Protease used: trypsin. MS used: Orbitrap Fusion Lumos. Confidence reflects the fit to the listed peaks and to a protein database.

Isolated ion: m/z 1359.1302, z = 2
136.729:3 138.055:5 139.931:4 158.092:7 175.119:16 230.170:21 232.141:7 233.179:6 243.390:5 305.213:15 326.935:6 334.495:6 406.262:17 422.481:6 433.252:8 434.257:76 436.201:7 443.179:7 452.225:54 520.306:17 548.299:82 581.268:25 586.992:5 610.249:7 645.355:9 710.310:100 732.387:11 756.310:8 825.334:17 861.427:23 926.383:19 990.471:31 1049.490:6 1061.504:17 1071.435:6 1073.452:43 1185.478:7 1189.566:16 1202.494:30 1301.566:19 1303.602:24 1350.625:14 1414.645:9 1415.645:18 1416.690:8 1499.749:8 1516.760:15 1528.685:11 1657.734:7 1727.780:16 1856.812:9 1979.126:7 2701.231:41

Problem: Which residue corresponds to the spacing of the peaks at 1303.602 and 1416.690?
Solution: Delta = 113.088; match: leucine or isoleucine (L/I) (residue mass 113.084).

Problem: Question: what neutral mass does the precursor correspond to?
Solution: Subtract 1.00728 from the m/z and multiply the result by 2: 2716.246 Da.

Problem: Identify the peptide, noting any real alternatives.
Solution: {"[TMTpro]-ENPSEEAQNLVEFTDEEGYGR": 0.99}

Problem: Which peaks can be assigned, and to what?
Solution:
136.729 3 unknown
138.055 5 unknown
139.931 4 unknown
158.092 7 y1-NH3+
175.119 16 y1+
230.170 21 unknown
232.141 7 y2+
233.179 6 unknown
243.390 5 unknown
305.213 15 tag ion
326.935 6 unknown
334.495 6 unknown
406.262 17 a1+
422.481 6 unknown
433.252 8 unknown
434.257 76 b1+
436.201 7 unknown
443.179 7 int(PSEE)
452.225 54 y4+
520.306 17 a2+
548.299 82 b2+
581.268 25 y5+
586.992 5 unknown
610.249 7 unknown
645.355 9 b3+
710.310 100 y6+
732.387 11 b4+
756.310 8 unknown
825.334 17 y7+
861.427 23 b5+
926.383 19 y8+
990.471 31 b6+
1049.490 6 unknown
1061.504 17 b7+
1071.435 6 unknown
1073.452 43 y9+
1185.478 7 y10-NH3+
1189.566 16 b8+
1202.494 30 y10+
1301.566 19 y11+
1303.602 24 b9+
1350.625 14 prec-NH3++
1414.645 9 y12+
1415.645 18 unknown
1416.690 8 b10+
1499.749 8 unknown
1516.760 15 unknown
1528.685 11 y13+
1657.734 7 unknown
1727.780 16 y15+
1856.812 9 y16+
1979.126 7 unknown
2701.231 41 unknown

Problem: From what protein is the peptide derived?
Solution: Splicing factor 3A subunit 3 (Sf3a3, Q9D554), residues 118 to 138.